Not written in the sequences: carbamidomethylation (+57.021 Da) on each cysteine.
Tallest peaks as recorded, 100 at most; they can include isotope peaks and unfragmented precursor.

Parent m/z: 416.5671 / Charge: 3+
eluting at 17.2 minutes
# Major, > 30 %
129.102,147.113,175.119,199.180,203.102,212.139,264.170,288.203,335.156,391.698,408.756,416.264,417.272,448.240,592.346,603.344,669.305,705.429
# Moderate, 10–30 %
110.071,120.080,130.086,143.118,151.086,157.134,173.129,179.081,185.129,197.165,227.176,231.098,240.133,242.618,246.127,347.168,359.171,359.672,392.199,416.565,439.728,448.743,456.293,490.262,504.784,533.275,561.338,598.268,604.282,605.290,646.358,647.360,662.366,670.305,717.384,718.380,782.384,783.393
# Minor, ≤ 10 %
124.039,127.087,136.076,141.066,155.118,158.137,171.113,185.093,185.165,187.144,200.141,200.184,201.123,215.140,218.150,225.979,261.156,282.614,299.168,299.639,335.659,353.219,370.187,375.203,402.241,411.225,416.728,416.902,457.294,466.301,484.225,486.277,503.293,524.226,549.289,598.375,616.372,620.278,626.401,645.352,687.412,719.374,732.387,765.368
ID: GT(-h2o)VIIIANHGDR - moderate, 75%
Precursor neutral mass: 1246.679 Da
What each peak is: 110.071 imm H, 141.066 b2, 175.119 y1, 212.139 a3, 240.133 b3, 242.618 y4²⁺, 299.639 y5²⁺, 335.156 y6²⁺, 335.659 y6²⁺ isotope, 347.168 y3, 353.219 b4, 391.698 y7²⁺, 392.199 y7²⁺ isotope, 416.565 p³⁺, 416.902 p³⁺ isotope, 439.728 y8-NH3²⁺, 448.240 y8²⁺, 448.743 y8²⁺ isotope, 466.301 b5, 484.225 y4, 504.784 y9²⁺, 598.268 y5, 669.305 y6, 670.305 y6 isotope, 765.368 y7-NH3, 782.384 y7, 783.393 y7 isotope

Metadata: Origin (species): Scophthalmus maximus. Recorded for this sample: material: liver lipid droplets; time: 48 hours post-injection; treatment: PBS injection (control). The protease used was trypsin. Which instrument and fragmentation? Q Exactive HF and HCD.